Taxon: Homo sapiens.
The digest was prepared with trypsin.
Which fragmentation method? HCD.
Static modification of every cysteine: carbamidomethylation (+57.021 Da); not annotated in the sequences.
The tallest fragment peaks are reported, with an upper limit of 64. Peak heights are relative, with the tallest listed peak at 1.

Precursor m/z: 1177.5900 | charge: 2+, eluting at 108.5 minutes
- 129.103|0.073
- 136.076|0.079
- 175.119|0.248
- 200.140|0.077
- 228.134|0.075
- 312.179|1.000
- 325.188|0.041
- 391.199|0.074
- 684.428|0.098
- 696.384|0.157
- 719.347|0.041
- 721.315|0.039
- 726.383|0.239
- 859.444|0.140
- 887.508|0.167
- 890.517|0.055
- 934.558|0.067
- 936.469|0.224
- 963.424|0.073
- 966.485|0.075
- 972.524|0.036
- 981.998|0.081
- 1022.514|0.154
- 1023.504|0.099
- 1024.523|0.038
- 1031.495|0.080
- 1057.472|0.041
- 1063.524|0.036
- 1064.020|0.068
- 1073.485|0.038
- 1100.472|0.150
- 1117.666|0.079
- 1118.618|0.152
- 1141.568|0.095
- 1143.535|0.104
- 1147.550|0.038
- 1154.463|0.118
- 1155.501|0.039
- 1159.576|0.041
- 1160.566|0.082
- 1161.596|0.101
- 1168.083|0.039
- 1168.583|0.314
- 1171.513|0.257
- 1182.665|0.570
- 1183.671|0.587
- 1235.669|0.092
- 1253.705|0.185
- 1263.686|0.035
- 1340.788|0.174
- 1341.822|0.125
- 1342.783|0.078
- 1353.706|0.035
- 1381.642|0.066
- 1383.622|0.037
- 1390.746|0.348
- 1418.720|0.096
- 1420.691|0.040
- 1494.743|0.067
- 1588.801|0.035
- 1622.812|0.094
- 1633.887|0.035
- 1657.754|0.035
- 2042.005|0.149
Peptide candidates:
1) NLYSQDNQHAPLLYGVLDHR selected as M+1 (90%)
Modifications: none; Elemental formula: C104H157N31O32; Monoisotopic mass: 2352.1611 Da; Intensity explained: 60%; Backbone bonds with an ion: 11 of 19; From protein: DNA-directed RNA polymerase III subunit RPC1 (POLR3A, O14802); Residues whose order the peaks leave open: N1-L2, S4-D6, N7-Q8, P11-L12, G15-D18
Peak identities: 136.076 -> Y immonium | 175.119 -> y1 | 200.140 -> a2 | 228.134 -> b2 | 312.179 -> y2 | 391.199 -> b3 | 696.384 -> y6 | 721.315 -> b6 | 859.444 -> y7 | 963.424 -> b8 | 972.524 -> y8 | 981.998 -> y17(2+) | 1063.524 -> y18(2+) | 1064.020 -> y18(2+)+i | 1100.472 -> b9 | 1168.083 -> precursor-18(2+) | 1168.583 -> precursor-17(2+) | 1171.513 -> b10 | 1182.665 -> y10 | 1183.671 -> y10+i | 1253.705 -> y11 | 1381.642 -> b12 | 1390.746 -> y12 | 1494.743 -> b13 | 2042.005 -> b18